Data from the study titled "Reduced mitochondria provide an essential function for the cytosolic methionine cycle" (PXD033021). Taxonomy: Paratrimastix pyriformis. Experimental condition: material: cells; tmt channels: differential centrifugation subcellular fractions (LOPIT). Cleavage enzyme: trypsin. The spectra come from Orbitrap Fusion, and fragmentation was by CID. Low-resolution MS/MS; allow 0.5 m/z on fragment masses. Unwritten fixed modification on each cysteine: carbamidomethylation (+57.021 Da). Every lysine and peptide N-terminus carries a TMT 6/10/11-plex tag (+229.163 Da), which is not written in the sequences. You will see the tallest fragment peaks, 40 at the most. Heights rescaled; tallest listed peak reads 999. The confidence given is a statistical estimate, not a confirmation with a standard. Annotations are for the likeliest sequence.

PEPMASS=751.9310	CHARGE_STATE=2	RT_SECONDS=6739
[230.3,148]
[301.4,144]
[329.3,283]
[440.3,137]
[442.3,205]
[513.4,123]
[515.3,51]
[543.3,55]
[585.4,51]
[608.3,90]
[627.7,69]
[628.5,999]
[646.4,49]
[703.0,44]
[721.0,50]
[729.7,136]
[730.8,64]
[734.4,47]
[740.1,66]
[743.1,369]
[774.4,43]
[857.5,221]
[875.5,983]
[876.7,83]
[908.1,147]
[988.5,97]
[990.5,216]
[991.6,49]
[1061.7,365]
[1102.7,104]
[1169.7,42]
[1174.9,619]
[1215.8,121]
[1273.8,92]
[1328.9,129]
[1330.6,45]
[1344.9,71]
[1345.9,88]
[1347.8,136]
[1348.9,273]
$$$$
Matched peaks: 515.3 -> y4, 646.4 -> y5 +M, 774.4 -> y6 +Q, 875.5 -> y7 +T, 990.5 -> y8 +N[Deamidated], 1061.7 -> y9 +A, 1174.9 -> y10 +L, 329.3 -> b1 +V, 442.3 -> b2 +L, 513.4 -> b3 +A, 628.5 -> b4 +N[Deamidated], 729.7 -> b5 +T, 857.5 -> b6 +Q, 988.5 -> b7 +M, 1102.7 -> b8 +N, 1215.8 -> b9 +L, 1328.9 -> b10 +L, 301.4 -> a1, 743.1 -> precursor-18^2, 730.8 -> b5+i, 991.6 -> y8+i
Proposed peptide: VLAN[Deamidated]TQMNLLR, probability 99%
Modifications: deamidation on N4
Formula: C62[13C]4H116N17[15N]O19S
Mass error: -1.0 ppm
Intensity explained: 76%
Organism: Paratrimastix pyriformis